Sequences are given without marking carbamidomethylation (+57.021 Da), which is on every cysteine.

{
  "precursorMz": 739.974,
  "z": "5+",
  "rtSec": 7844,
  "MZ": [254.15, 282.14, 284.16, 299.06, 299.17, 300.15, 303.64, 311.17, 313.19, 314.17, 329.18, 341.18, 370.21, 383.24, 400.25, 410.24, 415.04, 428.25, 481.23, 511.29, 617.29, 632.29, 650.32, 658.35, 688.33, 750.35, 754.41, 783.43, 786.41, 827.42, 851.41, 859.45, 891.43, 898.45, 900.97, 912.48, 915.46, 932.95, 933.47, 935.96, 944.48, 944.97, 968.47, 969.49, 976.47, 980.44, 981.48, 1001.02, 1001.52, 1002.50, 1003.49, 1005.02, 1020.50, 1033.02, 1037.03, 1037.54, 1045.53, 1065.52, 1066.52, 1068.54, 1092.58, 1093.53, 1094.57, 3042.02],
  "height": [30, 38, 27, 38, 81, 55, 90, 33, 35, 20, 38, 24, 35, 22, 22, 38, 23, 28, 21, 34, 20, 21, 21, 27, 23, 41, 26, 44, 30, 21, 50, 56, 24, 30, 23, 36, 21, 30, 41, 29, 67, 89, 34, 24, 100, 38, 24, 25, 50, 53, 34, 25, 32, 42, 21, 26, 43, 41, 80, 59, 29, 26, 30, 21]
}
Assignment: GIGTVTFEQSIEAVQAISM(ox)FNGQLLFDRPM(ox)HVK (90%)
Mods: oxidation on M19 and oxidation on M30; Formula: C164H259N43O50S2; Calculated mass: 3694.8487 Da; Intensity explained: 49%; Source protein: Heterogeneous nuclear ribonucleoprotein M (HNRNPM, P52272); Protein positions: 245-277; Taxon: Homo sapiens; Measured neutral mass: 3694.834 Da
Assigned peaks:
internal AVQ: 299.17
y_7³⁺: 300.15
b_4-H2O: 311.17
internal QAI: 313.19
y_5²⁺: 314.17
b_4: 329.18
internal AVQA: 370.21
y_3: 383.24
a_5: 400.25
b_5-H2O: 410.24
b_5: 428.25
b_6-H2O: 511.29
b_7-H2O: 658.35
y_6: 783.43
y_14²⁺: 859.45
y_7: 898.45
b_9-H2O: 915.46
b_9: 933.47
y_16-CH4SO²⁺: 944.48
y_16²⁺: 976.47
y_17-CH4SO²⁺: 1001.02
y_17-CH4SO²⁺+i: 1001.52
b_10-H2O: 1002.50
b_10-NH3: 1003.49
b_10: 1020.50
y_17²⁺: 1033.02
y_8: 1045.53
y_18²⁺: 1068.54

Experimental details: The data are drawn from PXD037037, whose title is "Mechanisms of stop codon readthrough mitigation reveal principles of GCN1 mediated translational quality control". The study's record names Caenorhabditis elegans and Homo sapiens. Protein digestion was performed with trypsin. Peptides were fragmented with HCD and the spectra were recorded on Q Exactive HF.